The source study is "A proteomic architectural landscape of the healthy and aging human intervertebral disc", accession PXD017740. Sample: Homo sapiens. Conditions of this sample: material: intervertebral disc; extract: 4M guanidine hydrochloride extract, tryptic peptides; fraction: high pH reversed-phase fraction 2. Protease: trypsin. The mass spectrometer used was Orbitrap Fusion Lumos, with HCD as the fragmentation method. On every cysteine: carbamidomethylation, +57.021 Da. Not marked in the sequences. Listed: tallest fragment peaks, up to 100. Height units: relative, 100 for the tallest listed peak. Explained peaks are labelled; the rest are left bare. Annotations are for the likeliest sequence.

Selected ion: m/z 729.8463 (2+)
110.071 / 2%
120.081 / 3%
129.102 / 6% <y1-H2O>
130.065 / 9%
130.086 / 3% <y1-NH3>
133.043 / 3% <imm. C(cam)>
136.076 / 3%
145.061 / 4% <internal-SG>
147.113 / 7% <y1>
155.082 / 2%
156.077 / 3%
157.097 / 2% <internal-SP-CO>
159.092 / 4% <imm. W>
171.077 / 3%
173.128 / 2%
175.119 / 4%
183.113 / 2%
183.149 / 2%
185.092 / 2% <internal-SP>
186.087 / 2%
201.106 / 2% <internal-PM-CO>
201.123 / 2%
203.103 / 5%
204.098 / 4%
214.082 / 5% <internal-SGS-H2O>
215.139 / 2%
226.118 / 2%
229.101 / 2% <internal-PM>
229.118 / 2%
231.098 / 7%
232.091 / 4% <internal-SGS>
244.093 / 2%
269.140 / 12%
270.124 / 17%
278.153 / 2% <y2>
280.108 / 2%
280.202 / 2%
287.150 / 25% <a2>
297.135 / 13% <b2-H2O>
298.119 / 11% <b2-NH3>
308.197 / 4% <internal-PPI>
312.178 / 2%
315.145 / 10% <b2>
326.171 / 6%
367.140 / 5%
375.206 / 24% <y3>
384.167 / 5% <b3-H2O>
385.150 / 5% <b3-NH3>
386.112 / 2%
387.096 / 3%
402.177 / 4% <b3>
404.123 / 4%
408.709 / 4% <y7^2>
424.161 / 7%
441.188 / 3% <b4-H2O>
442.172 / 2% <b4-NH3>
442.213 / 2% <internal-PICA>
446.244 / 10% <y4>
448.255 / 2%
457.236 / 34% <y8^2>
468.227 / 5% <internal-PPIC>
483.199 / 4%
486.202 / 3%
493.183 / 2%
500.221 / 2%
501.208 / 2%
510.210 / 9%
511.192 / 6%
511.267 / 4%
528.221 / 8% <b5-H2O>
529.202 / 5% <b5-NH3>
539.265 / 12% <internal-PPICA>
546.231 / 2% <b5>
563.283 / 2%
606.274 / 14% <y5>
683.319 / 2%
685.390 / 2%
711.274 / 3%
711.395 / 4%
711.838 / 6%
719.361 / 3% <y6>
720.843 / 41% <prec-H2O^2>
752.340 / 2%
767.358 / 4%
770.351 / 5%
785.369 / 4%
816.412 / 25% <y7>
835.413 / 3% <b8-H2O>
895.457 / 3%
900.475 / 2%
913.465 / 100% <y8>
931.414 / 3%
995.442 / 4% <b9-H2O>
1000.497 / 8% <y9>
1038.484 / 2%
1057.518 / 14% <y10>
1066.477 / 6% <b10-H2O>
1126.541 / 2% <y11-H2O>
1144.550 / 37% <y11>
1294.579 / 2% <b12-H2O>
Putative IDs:
1. QWSGSPPICAPMK - 99%
Calculated monoisotopic mass: 1457.6795 Da | Mass error: -1.0 ppm | Matched intensity: 71% | Bond coverage: 11 of 12 | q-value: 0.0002 | From protein: Sushi repeat-containing protein SRPX2 (SRPX2, O60687) | Taxon: Homo sapiens | Residues the ladder does not order: Q1-W2